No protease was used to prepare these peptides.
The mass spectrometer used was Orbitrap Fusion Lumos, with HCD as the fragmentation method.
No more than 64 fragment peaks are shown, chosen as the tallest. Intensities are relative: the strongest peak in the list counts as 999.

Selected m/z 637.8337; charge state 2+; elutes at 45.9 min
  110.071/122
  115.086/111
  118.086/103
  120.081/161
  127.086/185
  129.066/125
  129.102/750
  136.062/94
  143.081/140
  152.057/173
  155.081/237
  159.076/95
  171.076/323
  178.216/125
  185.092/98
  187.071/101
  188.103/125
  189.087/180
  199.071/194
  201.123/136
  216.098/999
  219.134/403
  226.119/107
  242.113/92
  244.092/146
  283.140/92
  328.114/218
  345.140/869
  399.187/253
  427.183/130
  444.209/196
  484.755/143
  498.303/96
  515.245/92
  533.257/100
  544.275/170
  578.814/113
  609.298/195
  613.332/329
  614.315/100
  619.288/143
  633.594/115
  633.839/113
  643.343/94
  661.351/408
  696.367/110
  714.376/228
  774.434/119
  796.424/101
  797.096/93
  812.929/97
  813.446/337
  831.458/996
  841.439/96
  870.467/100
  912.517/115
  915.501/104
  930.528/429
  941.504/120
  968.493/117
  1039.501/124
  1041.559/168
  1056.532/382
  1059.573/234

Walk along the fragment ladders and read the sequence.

The precursor, m/z 637.8337 with charge state 2+, has neutral mass 1273.653 Da.

Reading from the C-terminal end, the y series starts at water plus a proton (19.018):
y1 118.086: +99.068 = V
y2 219.134: +101.048 = T
y 533.257: +314.123 = a gap, perhaps Q + W
y 661.351: +128.094 = K
y 774.434: +113.083 = L/I
y 831.458: +57.024 = G
y 930.528: +99.070 = V
y 1059.573: +129.045 = E
What is left from the last y ion to MH+: 215.09 = a gap, perhaps N + T, or Q + S

The b series is read from the N-terminus and starts from a proton (1.007):
b2 216.098: +215.091 = a gap, perhaps N + T, or Q + S
b3 345.140: +129.042 = E
b4 444.209: +99.069 = V
b6 614.315: +170.106 = a gap, perhaps A + V, or G + L/I
b8 870.467: +256.152 = a gap, perhaps K + Q
b9 941.504: +71.037 = A
b10 1056.532: +115.028 = D
Mass difference, last b ion to MH+ minus H2O: 200.12 = a gap, perhaps L/I + S, or T + V

Across the two ladders, b 870.467 to the complement of y 533.257: 128.06 = Q

Partial sequence: <215.091>EVGLKQADTV. L is written for L/I.

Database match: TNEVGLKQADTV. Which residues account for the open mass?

215.091: TN, 215.091 by calculation
The peptide's calculated mass is 1273.651 Da.

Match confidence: very strong, 99%
Interpreted peaks: 216.098 -> b2, 831.458 -> y8, 345.140 -> b3, 930.528 -> y9, 661.351 -> y6, 219.134 -> y2, 1056.532 -> b10, 813.446 -> y8-H2O, 1059.573 -> y10, 328.114 -> b3-NH3, 444.209 -> b4, 199.071 -> b2-NH3, 1041.559 -> y10-H2O, 244.092 -> int(NE), 201.123 -> y2-H2O, 427.183 -> b4-NH3, 188.103 -> a2, 1039.501 -> b10-NH3, 941.504 -> b9, 774.434 -> y7, 912.517 -> y9-H2O, 118.086 -> y1, 187.071 -> int(AD), 870.467 -> b8, 614.315 -> b6, 533.257 -> y5, 159.076 -> int(AD-CO), 643.343 -> y6-H2O, 515.245 -> y5-H2O